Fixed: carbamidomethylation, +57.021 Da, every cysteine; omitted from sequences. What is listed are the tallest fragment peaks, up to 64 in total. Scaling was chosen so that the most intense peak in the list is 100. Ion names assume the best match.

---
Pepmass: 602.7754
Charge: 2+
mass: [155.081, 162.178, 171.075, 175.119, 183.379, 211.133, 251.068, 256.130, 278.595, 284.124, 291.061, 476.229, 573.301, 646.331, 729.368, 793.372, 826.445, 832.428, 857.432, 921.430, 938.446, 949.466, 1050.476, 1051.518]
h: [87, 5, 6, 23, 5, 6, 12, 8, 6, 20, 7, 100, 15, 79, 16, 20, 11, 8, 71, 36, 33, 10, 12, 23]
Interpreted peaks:
175.119: y1
476.229: y4
646.331: y6
793.372: y7
921.430: y9
1050.476: y10
155.081: b2
284.124: b3
729.368: y7-CH4SO
857.432: y9-CH4SO
256.130: a3
Best match: GPEGAM[+15.9949]GLPGM[+15.9949]R, 0.98
PTMs: oxidation on M6 and oxidation on M11
Elemental formula: C48H81N15O17S2
Theoretical neutral mass: 1203.5376 Da
Precursor mass error: -1.1 ppm
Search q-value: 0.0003
Species: Homo sapiens
Precursor neutral mass: 1203.536 Da
Order taken from the database: G1-P2, G4-A5, G7-L8, P9-M11

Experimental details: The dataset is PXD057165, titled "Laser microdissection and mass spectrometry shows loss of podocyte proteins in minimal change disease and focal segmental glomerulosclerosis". The sample analysed here came from Homo sapiens. Enzyme used for proteolysis: trypsin. Spectra were acquired on Q Exactive.